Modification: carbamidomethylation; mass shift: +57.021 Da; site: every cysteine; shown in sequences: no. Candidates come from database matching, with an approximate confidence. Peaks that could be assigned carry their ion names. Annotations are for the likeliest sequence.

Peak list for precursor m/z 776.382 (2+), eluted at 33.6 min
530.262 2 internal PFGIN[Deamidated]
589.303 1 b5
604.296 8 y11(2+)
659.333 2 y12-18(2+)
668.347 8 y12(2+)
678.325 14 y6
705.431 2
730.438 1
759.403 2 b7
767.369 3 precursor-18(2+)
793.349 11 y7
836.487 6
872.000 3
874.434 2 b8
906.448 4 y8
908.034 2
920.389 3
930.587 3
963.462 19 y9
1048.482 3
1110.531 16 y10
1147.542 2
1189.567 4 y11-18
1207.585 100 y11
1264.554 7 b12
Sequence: TDKPFGIN[Deamidated]GSMDLR (prob. 99%)
Modified residues: deamidation on N8; Explained intensity: 89%; Bonds covered: 8 of 13; Precursor neutral mass: 1550.749 Da; Stretches of unproven order: T1-D2, G9-D12, L13-R14

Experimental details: Derived from Arabidopsis thaliana. Experimental condition: strain: Col-0; time: 2.5 weeks growth; medium: soil, 16 hour photoperiod. The protease here was trypsin. Instrument for these spectra: Q Exactive.